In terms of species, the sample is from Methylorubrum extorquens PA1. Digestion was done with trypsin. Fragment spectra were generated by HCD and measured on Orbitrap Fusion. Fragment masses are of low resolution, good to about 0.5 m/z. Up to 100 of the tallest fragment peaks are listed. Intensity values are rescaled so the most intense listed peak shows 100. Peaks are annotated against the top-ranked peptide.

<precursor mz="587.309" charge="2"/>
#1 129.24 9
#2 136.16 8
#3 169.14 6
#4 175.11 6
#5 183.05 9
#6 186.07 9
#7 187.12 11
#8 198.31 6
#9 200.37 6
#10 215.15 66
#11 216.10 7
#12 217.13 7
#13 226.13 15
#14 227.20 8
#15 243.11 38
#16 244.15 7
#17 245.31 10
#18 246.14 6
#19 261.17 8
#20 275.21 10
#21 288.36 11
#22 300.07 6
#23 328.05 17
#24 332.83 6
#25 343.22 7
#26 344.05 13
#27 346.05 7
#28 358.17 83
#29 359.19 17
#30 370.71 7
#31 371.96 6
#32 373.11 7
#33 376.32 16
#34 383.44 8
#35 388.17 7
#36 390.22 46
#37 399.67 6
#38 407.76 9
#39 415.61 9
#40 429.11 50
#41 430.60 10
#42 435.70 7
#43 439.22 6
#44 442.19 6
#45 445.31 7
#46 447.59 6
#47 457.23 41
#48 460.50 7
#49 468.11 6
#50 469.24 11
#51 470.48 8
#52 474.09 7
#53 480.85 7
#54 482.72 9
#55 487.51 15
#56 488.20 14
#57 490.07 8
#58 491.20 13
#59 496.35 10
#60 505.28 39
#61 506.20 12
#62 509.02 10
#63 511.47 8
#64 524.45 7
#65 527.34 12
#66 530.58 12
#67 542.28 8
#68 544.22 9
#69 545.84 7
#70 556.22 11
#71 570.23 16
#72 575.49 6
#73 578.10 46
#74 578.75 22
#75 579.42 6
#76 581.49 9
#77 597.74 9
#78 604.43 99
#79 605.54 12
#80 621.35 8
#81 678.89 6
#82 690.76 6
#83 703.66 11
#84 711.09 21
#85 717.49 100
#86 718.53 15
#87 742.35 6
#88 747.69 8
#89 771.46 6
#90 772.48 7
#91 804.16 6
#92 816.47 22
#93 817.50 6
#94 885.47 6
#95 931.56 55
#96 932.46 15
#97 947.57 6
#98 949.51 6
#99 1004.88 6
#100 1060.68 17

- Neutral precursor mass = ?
  1172.603 Da, found by subtracting 1.00728 from the m/z and multiplying the difference by 2.

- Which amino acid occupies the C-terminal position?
  Arginine, i.e. R.

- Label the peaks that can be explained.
  175.11  y1
215.15  a2
243.11  b2
358.17  b3
359.19  b3 isotope
373.11  y4-17
390.22  y4
439.22  b4-18
457.23  b4
488.20  y5-17
505.28  y5
506.20  y5 isotope
570.23  b5
578.10  precursor-18^2
604.43  y6
605.54  y6 isotope
717.49  y7
718.53  y7 isotope
816.47  y8
817.50  y8 isotope
931.56  y9
932.46  y9 isotope
1060.68  y10

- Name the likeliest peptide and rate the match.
  IEDVLVDGTGR
Estimated confidence: 99%